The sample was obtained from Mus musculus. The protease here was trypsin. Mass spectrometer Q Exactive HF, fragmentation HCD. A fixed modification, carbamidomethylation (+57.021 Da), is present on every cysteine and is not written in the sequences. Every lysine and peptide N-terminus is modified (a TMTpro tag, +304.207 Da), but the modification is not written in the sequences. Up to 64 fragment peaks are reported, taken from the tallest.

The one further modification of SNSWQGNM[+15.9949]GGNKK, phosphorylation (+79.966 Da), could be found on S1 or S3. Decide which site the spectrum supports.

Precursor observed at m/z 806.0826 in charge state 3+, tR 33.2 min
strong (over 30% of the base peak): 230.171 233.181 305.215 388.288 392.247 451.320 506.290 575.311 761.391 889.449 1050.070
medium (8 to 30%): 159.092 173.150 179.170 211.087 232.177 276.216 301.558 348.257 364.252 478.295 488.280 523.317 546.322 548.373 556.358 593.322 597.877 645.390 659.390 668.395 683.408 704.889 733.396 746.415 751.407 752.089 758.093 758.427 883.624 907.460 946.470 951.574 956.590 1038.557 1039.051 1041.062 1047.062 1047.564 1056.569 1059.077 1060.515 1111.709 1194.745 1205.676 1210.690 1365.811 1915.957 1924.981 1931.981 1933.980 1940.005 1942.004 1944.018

The modification is on S3: SNS[+79.9663]WQGNM[+15.9949]GGNKK. Localization to S3 is in line with b1 at 392.247 and b2 at 506.290; localization to S1 is not.

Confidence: 0.99
Peak annotations: {"159.09": "Imm-W", "305.22": "tag ion", "364.25": "a1", "392.25": "b1", "451.32": "y1", "478.30": "a2", "488.28": "b2-H2O", "506.29": "b2", "556.36": "y5^2", "575.31": "b3-H3PO4", "761.39": "b4-H3PO4", "883.62": "y2", "889.45": "b5-H3PO4", "946.47": "b6-H3PO4", "1060.52": "b7-H3PO4", "1111.71": "y5", "1194.75": "y6-CH4SO", "1365.81": "y8-CH4SO"}